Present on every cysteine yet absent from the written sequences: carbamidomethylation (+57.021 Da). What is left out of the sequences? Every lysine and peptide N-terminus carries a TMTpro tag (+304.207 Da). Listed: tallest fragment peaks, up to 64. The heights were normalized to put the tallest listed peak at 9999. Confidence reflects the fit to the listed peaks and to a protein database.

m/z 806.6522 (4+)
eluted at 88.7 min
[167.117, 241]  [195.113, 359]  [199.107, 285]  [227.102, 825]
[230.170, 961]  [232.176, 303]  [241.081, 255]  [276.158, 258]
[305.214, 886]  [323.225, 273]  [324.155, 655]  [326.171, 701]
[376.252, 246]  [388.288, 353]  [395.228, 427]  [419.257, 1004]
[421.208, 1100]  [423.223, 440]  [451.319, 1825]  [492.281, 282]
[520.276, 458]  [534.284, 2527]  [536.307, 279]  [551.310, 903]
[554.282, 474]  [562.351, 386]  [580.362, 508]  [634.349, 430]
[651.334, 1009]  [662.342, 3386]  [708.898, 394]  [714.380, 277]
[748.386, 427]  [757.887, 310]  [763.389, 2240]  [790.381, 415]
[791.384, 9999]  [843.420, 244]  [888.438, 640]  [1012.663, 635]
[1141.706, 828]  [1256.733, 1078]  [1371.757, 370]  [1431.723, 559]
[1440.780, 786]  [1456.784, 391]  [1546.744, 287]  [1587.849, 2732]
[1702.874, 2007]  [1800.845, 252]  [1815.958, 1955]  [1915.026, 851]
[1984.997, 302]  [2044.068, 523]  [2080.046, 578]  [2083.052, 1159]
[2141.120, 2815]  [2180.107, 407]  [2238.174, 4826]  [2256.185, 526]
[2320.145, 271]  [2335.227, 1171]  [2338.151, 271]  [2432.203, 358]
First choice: NDQEPPPEVLDFS[Phospho]DDEKEK
Certainty: 99%
Calculated monoisotopic mass: 3222.5791 Da | Precursor mass error: +0.2 ppm | Matched intensity: 82% | Cleavages seen: 13 of 18 | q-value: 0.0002 | Precursor neutral mass: 3222.580 Da
Labelled peaks:
[167.117, 241][internal PP-28]  [195.113, 359][internal PP]  [199.107, 285][internal EP-28]  [227.102, 825][internal EP]
[230.170, 961][?]  [232.176, 303][?]  [241.081, 255][?]  [276.158, 258][?]
[305.214, 886][whole tag]  [323.225, 273][?]  [324.155, 655][internal EPP]  [326.171, 701][internal PEV]
[376.252, 246][?]  [388.288, 353][?]  [395.228, 427][?]  [419.257, 1004][b1]
[421.208, 1100][internal EPPP]  [423.223, 440][internal PPEV]  [451.319, 1825][y1]  [492.281, 282][?]
[520.276, 458][internal PPPEV]  [534.284, 2527][b2]  [536.307, 279][internal PPEVL]  [551.310, 903][?]
[554.282, 474][internal PEVLD]  [562.351, 386][y2-18]  [580.362, 508][y2]  [634.349, 430][a3]
[651.334, 1009][internal PPEVLD]  [662.342, 3386][b3]  [708.898, 394][?]  [714.380, 277][?]
[748.386, 427][?]  [757.887, 310][?]  [763.389, 2240][a4]  [790.381, 415][?]
[791.384, 9999][b4]  [843.420, 244][y8^2]  [888.438, 640][b5]  [1012.663, 635][y3]
[1141.706, 828][y4]  [1256.733, 1078][y5]  [1371.757, 370][y6]  [1431.723, 559][?]
[1440.780, 786][y7-98]  [1456.784, 391][?]  [1546.744, 287][?]  [1587.849, 2732][y8-98]
[1702.874, 2007][y9-98]  [1800.845, 252][y9]  [1815.958, 1955][y10-98]  [1915.026, 851][y11-98]
[1984.997, 302][?]  [2044.068, 523][y12-98]  [2080.046, 578][?]  [2083.052, 1159][?]
[2141.120, 2815][y13-98]  [2180.107, 407][?]  [2238.174, 4826][y14-98]  [2256.185, 526][?]
[2320.145, 271][?]  [2335.227, 1171][y15-98]  [2338.151, 271][?]  [2432.203, 358][?]

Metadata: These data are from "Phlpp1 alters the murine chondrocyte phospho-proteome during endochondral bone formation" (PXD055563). The sample is from Mus musculus. Experimental condition: material: chondrocytes; extract: phosphopeptide enriched (Fe-NTA); fraction: 11. The peptides come from proteins digested with trypsin. Recorded on Orbitrap Fusion Lumos.